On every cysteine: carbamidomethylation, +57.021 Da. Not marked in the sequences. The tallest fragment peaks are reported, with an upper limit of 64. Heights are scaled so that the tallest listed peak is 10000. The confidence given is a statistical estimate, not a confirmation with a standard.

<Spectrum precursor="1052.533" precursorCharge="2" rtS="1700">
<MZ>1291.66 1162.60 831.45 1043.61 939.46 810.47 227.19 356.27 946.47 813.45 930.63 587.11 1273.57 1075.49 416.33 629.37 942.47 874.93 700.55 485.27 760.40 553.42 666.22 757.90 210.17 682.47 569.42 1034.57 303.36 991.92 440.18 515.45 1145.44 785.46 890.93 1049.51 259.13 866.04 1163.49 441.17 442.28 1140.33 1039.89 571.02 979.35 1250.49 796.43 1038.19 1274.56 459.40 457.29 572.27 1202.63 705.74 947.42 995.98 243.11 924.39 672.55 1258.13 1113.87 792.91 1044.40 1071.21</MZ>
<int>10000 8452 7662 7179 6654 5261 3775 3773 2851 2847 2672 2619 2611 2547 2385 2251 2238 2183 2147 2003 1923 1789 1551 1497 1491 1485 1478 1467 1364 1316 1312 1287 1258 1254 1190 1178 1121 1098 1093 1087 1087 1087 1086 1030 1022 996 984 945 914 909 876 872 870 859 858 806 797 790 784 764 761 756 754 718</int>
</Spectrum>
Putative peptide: LLEESQLESEDAMNVLRK (0.99)
Mods: none
Share of listed intensity explained: 68%
Bonds covered: 15 of 17
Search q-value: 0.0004
Precursor neutral mass: 2103.051 Da
Residues whose order the peaks leave open: Q6-L7, R17-K18
Peak annotations: y(2) (303.36), y(3) (416.33), y(4) (515.45), y(5) (629.37), y(6) (760.40), y(7) (831.45), y(8) (946.47), y(9) (1075.49), y(10) (1162.60), y(11) (1291.66), y(14)^2 (810.47), y(15)^2 (874.93), y(16)^2 (939.46), y(17)^2 (995.98), b(2) (227.19), b(3) (356.27), b(4) (485.27), b(5) (572.27), b(7) (813.45), b(8) (942.47), b(11) (1273.57), b(7)-NH3 (796.43), b(8)-H2O (924.39), a(4) (457.29), a(6) (672.55), a(7) (785.46), precursor-H2O^2 (1043.61), y(8)+i (947.42), y(10)+i (1163.49), b(11)+i (1274.56)

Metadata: Material from Caenorhabditis elegans was analysed. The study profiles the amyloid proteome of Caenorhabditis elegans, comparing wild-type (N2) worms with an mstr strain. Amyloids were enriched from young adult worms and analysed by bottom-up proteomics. Experimental condition: strain: N2; genotype: wild type; material: whole worms; time: young adult; extract: amyloid enrichment (water-recovered, NaCl-precipitated insoluble fraction). The proteins were cleaved with trypsin. How were the spectra acquired? On Orbitrap Fusion Lumos, using HCD. The fragment scans are low resolution (about ±0.5 m/z).